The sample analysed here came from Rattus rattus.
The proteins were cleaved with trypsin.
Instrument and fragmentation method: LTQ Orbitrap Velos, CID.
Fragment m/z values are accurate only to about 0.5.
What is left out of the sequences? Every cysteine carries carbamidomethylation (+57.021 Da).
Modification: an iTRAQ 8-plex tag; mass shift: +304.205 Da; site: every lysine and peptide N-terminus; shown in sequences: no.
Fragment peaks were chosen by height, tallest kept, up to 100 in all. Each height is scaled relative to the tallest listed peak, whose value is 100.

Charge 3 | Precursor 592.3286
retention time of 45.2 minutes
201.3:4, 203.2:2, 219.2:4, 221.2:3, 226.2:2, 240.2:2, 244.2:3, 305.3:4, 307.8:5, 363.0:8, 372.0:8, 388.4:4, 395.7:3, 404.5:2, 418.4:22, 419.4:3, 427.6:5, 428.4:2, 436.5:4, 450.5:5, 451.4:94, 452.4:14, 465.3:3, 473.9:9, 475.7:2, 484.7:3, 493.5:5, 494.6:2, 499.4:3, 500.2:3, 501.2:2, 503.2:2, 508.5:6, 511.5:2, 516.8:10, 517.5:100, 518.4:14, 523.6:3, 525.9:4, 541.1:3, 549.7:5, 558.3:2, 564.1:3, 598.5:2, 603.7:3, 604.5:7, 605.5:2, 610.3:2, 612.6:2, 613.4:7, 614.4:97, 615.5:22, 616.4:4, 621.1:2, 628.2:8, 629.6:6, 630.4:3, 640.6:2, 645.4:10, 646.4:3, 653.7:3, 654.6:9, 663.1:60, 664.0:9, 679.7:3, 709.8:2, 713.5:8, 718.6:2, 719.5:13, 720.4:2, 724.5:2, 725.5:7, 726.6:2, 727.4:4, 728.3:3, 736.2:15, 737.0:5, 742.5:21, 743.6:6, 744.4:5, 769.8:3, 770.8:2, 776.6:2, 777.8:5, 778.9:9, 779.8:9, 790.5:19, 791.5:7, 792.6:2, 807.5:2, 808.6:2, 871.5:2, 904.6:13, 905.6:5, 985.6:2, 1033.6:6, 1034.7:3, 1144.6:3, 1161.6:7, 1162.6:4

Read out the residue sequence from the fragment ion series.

Given a precursor m/z of 592.3286 and a charge of 3+, the neutral mass equals 1773.964 Da.

y ions read from the C-terminal end; the starting point is water plus a proton (19.018):
y1 451.4: +432.4 = K(+304.21)
y2 614.4: +163.0 = Y
y3 742.5: +128.1 = Q
y4 871.5: +129.0 = E
y5 985.6: +114.1 = N
Intact peptide (MH+) less the final y ion: 789.4 = an open gap

b series, read from the N-terminus, beginning at a proton (1.007):
b1 418.4: +417.4 = L/I with the terminal +304.21
b? 604.5: +186.1 = perhaps W, or A + D, or E + G, or S + V (order unknown)
b? 719.5: +115.0 = D
b? 790.5: +71.0 = A
b? 904.6: +114.1 = N
b? 1033.6: +129.0 = E
b? 1161.6: +128.0 = Q
From the final b ion to the whole peptide (MH+ minus water): 595.4 = perhaps K(+304.21) + Y (order unknown)

The steps fix L[186.1]DANEQYK, where a mass stands for residues that they leave open. Any L could be I.

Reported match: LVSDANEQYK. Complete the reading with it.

186.1: VS, 186.100 by calculation
Whole peptide: calculated 1773.972 Da, measured 1773.964.

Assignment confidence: near certain, 99%
Matched peaks: 418.4 (b1), 419.4 (b1 isotope), 451.4 (y1), 452.4 (y1 isotope), 493.5 (y5^2), 517.5 (b2 or b7^2), 604.5 (b3), 605.5 (b3 isotope), 614.4 (y2), 615.5 (y2 isotope), 663.1 (b9^2), 719.5 (b4), 720.4 (b4 isotope), 725.5 (y3-NH3), 726.6 (y3-NH3 isotope), 742.5 (y3), 743.6 (y3 isotope), 790.5 (b5), 791.5 (b5 isotope), 871.5 (y4), 904.6 (b6), 905.6 (b6 isotope), 985.6 (y5), 1033.6 (b7), 1034.7 (b7 isotope), 1161.6 (b8), 1162.6 (b8 isotope)